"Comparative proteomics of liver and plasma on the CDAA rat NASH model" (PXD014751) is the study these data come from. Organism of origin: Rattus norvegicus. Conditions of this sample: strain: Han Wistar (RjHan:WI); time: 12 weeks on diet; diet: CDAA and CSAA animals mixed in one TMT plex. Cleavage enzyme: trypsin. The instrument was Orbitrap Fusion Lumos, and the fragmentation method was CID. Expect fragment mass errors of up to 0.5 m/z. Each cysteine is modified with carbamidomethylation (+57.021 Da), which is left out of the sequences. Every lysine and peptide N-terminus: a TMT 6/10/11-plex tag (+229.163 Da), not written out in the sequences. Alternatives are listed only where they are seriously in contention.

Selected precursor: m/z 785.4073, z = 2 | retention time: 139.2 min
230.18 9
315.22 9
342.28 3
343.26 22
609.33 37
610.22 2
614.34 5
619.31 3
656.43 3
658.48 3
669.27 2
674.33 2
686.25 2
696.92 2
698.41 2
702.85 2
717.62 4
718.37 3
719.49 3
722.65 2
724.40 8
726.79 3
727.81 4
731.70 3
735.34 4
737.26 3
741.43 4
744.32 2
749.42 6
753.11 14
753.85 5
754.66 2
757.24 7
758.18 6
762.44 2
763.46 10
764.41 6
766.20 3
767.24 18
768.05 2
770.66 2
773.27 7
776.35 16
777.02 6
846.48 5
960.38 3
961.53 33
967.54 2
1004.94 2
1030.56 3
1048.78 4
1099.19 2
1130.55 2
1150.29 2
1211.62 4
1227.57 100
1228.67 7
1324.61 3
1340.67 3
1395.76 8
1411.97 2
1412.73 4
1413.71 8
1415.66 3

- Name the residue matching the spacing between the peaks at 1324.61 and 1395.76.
  They sit 71.15 apart, and that matches alanine (A) (residue mass 71.04).

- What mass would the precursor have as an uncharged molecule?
  Take the m/z, subtract 1.00728, multiply what remains by 2, and you get 1568.800 Da.

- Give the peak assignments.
  315.22 a1
342.28 y3-NH3
343.26 b1
609.33 y5
610.22 y5 iso1
614.34 y10++
724.40 y6
776.35 precursor-H2O++
846.48 b5
961.53 b6
967.54 y8
1030.56 b7-H2O
1130.55 y9
1211.62 b8
1227.57 y10
1228.67 y10 iso1
1324.61 b9
1395.76 b10

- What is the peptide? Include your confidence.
  LPYNEDSYLAR - 0.99

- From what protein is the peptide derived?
  Fatty acid desaturase 6 (Fads6, D3ZEE9), residues 307 to 317.